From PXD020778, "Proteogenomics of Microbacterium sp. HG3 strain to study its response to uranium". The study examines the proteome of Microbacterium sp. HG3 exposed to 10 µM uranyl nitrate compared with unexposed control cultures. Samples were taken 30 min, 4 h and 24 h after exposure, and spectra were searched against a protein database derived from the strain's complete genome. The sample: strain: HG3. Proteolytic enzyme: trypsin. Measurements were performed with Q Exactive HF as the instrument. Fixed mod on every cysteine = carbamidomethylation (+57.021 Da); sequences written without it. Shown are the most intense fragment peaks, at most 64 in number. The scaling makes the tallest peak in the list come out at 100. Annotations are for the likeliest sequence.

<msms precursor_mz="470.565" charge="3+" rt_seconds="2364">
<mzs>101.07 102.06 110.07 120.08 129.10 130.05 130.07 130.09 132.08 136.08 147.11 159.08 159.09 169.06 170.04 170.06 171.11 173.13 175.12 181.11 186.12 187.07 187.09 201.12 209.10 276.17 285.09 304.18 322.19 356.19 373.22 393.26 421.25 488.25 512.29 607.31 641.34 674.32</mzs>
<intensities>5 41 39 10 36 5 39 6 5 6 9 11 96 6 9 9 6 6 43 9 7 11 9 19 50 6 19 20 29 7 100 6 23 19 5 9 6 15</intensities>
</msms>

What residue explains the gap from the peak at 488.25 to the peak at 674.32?
The spacing comes out at 186.07. That corresponds to tryptophan (W), residue mass 186.08.

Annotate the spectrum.
175.12 is y1 +R, 276.17 is y2 +T, 373.22 is y3 +P, 488.25 is y4 +D, 674.32 is y5 +W, 209.10 is b2 +HA, 322.19 is b3 +L, 421.25 is b4 +V, 607.31 is b6 +EG, 356.19 is y3-NH3, 304.18 is b3-H2O, 181.11 is a2, 159.08 is internal-EG-CO, 169.06 is internal-EG-H2O, 187.07 is internal-EG, 102.06 is immonium E, 110.07 is immonium H, 159.09 is immonium W

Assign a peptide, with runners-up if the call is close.
HALVEGEWDPTR
Assignment confidence: high, 99%
Other contenders: none in contention

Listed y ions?
y1, y2, y3, y4 and y5.

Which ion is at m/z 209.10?
Peak at m/z 209.10, assigned b2: the first 2 residues (HA), charge 1+.